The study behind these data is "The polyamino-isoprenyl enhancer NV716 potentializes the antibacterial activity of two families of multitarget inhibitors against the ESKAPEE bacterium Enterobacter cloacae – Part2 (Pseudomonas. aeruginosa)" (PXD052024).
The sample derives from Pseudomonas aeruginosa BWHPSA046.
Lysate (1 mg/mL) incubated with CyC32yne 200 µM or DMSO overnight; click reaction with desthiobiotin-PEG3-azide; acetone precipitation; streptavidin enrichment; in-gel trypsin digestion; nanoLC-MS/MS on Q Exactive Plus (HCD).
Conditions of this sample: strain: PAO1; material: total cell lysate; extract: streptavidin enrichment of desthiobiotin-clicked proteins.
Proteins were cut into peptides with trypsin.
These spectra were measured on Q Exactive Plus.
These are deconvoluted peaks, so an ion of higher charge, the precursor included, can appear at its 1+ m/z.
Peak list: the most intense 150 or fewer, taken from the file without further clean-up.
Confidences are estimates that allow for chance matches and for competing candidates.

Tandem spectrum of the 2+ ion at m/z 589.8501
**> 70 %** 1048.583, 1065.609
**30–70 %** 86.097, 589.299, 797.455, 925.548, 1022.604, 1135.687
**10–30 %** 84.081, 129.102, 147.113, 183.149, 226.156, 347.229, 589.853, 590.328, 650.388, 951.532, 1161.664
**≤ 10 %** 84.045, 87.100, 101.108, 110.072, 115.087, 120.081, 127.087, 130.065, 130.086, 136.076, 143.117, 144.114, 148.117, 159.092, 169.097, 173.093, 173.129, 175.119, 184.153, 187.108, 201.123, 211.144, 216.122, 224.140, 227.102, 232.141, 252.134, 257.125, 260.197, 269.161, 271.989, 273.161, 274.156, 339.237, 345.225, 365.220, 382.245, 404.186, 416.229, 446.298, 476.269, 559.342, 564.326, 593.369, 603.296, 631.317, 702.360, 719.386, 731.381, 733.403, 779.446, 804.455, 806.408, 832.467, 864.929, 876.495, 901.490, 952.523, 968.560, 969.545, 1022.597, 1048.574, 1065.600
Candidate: LPK(+43.01)FGFVSLK - 90%
PTMs: carbamylation on K3; Elemental formula: C58H91N13O13; Calculated monoisotopic mass: 1177.6859 Da; Protein match: Large ribosomal subunit protein uL15 (rplO, Q9HWF4); Location: 61-70; Measured neutral mass: 1177.686 Da
Marked peaks:
84.081 immonium K-NH3
86.097 immonium L/I
87.100 immonium L/I M+1
101.108 immonium K
120.081 immonium F
129.102 y1-H2O
130.086 y1-NH3
147.113 y1
148.117 y1 M+1
169.097 int VS-H2O
173.129 int SL-CO
183.149 a2
184.153 a2 M+1
187.108 int VS
201.123 int SL
211.144 b2
260.197 y2
269.161 int PK(+43.01)
347.229 y3
365.220 b3-NH3
382.245 b3
416.229 int PK(+43.01)F
446.298 y4
476.269 y8-NH3^2
589.853 prec^2
593.369 y5
650.388 y6
719.386 int PK(+43.01)FGFV
733.403 b6
779.446 y7-H2O
797.455 y7
832.467 b7
901.490 b8-H2O
951.532 y8-NH3
968.560 y8
1048.583 y9-NH3
1065.609 y9